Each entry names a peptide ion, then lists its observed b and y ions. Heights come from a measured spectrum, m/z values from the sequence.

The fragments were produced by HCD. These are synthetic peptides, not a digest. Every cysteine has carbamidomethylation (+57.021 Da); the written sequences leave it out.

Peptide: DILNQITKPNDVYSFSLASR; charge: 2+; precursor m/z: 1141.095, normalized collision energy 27
1355.659 (100) = y12, 584.304 (35) = b5, 1584.802 (29) = y14
697.388 (25) = b6, 1029.536 (16) = y9, 1483.754 (15) = y13
970.497 (15) = y17++, 1027.039 (12) = y18++, 680.373 (12) = y6
456.245 (11) = b4, 1083.581 (10) = y19++, 798.436 (10) = b7
229.118 (10) = b2, 342.202 (9) = b3, 930.468 (9) = y8
767.405 (8) = y7, 1252.653 (8) = b11, 926.531 (7) = b8
913.476 (7) = y16++, 1697.886 (5) = y15, 742.381 (5) = y13++
533.304 (5) = y5, 333.188 (4) = y3, 175.119 (3) = y1
849.446 (3) = y15++, 1144.563 (2) = y10, 792.904 (2) = y14++
446.272 (2) = y4

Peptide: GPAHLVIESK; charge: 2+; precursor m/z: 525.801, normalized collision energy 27
688.414 (100) = b7, 688.424 (100) = y6, 575.330 (94) = b6
575.340 (94) = y5, 413.245 (88) = y7++, 476.262 (61) = b5
476.271 (61) = y4, 363.178 (46) = b4, 363.187 (46) = y3
155.081 (39) = b2, 817.457 (27) = b8

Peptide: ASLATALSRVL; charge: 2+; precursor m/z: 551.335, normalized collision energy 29
759.472 (100) = y7, 658.425 (64) = y6, 587.388 (64) = y5
830.509 (57) = y8, 272.160 (52) = b3, 474.303 (51) = y4
343.198 (32) = b4, 159.076 (15) = b2, 387.271 (14) = y3
436.253 (13) = b9++, 231.170 (11) = y2, 871.500 (11) = b9
444.245 (10) = b5, 943.594 (7) = y9, 132.102 (6) = y1
515.282 (6) = b6, 628.366 (5) = b7, 380.240 (5) = y7++
970.568 (3) = b10, 472.300 (2) = y9++, 415.758 (1) = y8++
1030.625 (1) = y10, 485.788 (1) = b10++, 294.197 (1) = y5++
329.716 (1) = y6++

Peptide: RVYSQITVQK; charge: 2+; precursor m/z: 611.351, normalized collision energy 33
634.331 (100) = b5, 848.462 (90) = b7, 947.531 (83) = b8
747.415 (60) = b6, 424.735 (56) = b7++, 147.113 (50) = y1
275.171 (47) = y2, 1075.589 (35) = b9, 475.287 (20) = y4
374.240 (18) = y3, 506.272 (13) = b4, 419.240 (12) = b3
317.669 (7) = b5++, 803.462 (6) = y7, 256.177 (4) = b2
588.372 (4) = y5, 966.525 (2) = y8, 474.269 (2) = b8++
1065.594 (1) = y9, 716.430 (1) = y6

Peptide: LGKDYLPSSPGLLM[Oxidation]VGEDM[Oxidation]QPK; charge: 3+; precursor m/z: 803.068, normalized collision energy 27
820.351 (100) = y7, 690.382 (85) = b6, 723.852 (66) = y13++
919.419 (56) = y8, 859.410 (43) = y16++, 1066.454 (40) = y9
961.499 (30) = b9, 244.166 (25) = y2, 577.298 (20) = b5
1115.573 (16) = b11, 744.892 (16) = b14++, 767.368 (15) = y14++
1228.657 (15) = b12, 533.731 (15) = y9++, 1179.538 (15) = y10
763.329 (12) = y6, 634.286 (12) = y5, 671.374 (10) = b13++
1341.741 (9) = b13, 558.290 (8) = b11++, 519.260 (8) = y4
874.467 (7) = b8, 590.273 (7) = y10++, 299.208 (6) = b3
614.832 (6) = b12++, 460.213 (6) = y8++, 414.235 (6) = b4
147.113 (5) = y1

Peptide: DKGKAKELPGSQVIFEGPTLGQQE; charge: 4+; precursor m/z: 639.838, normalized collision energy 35
669.872 (100) = b13++, 620.338 (73) = b12++, 148.060 (68) = y1
726.414 (46) = b14++, 276.119 (30) = y2, 799.949 (14) = b15++
772.384 (13) = y7, 870.504 (13) = b8, 892.981 (12) = b17++
413.895 (11) = b12+++, 244.129 (9) = b2, 829.405 (8) = y8
556.309 (8) = b11++, 864.470 (8) = b16++, 429.246 (7) = b4
461.199 (7) = y4, 435.756 (6) = b8++, 446.917 (6) = b13+++
574.283 (5) = y5, 500.283 (4) = b5, 992.031 (3) = b19++
512.793 (3) = b10++, 718.392 (3) = b21+++, 958.448 (2) = y9
628.378 (2) = b6, 301.151 (2) = b3, 404.178 (2) = y3
484.612 (2) = b14+++, 757.420 (2) = b7, 484.282 (1) = b9++
595.656 (1) = b17+++

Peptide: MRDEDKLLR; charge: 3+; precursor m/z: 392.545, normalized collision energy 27
401.287 (100) = y3, 288.203 (58) = y2, 647.245 (49) = b5
532.218 (29) = b4, 403.176 (27) = b3, 322.708 (23) = y5++
175.119 (22) = y1, 265.195 (17) = y4++, 775.340 (11) = b6
444.716 (10) = b7++, 529.382 (8) = y4, 201.147 (5) = y3++
522.793 (5) = y8++, 288.149 (4) = b2, 388.174 (3) = b6++
644.409 (3) = y5, 324.126 (2) = b5++, 501.258 (1) = b8++
266.613 (1) = b4++

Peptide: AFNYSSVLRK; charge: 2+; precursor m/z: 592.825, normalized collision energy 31
689.430 (100) = y6, 966.537 (78) = y8, 852.494 (62) = y7
219.113 (38) = b2, 333.156 (38) = b3, 602.398 (37) = y5
483.772 (34) = y8++, 557.306 (20) = y9++, 426.751 (8) = y7++
416.298 (8) = y3, 515.366 (8) = y4, 303.214 (7) = y2
147.113 (6) = y1, 496.219 (4) = b4, 1038.537 (2) = b9
345.219 (1) = y6++, 1113.605 (1) = y9, 519.772 (1) = b9++